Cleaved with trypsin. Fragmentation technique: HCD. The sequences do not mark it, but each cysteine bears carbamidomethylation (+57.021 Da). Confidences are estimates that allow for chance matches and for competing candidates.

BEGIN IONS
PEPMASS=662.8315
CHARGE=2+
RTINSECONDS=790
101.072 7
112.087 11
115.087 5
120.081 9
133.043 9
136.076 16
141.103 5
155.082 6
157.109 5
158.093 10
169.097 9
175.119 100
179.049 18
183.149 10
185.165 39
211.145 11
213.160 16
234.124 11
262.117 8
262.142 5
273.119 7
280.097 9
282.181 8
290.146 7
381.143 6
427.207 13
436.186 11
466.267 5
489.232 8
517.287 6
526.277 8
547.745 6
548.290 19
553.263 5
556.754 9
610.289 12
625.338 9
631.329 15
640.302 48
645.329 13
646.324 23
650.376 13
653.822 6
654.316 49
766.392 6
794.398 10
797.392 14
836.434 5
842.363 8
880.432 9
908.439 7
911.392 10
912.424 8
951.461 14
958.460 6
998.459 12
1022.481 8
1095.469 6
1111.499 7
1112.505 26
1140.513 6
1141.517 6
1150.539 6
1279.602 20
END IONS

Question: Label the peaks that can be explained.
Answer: [(175.12, "y1"), (290.15, "y2"), (427.21, "y3"), (526.28, "y4"), (625.34, "y5"), (797.39, "y7"), (998.46, "y9"), (1112.51, "y10"), (556.75, "y10++"), (213.16, "b2"), (1150.54, "b11"), (157.11, "y1-H2O"), (158.09, "y1-NH3"), (273.12, "y2-NH3"), (1095.47, "y10-NH3"), (547.75, "y10-H2O++"), (185.17, "a2"), (653.82, "precursor-H2O++"), (654.32, "precursor-NH3++"), (112.09, "Imm-R-NH3")]

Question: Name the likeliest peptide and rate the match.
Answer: LVNSNGDVVHDR
Confidence: 90%

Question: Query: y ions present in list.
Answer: y1, y2, y3, y4, y5, y7, y9 and y10.

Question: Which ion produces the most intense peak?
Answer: The peak at m/z 175.119 comes from y1, that is, the last residue (R), charge 1+.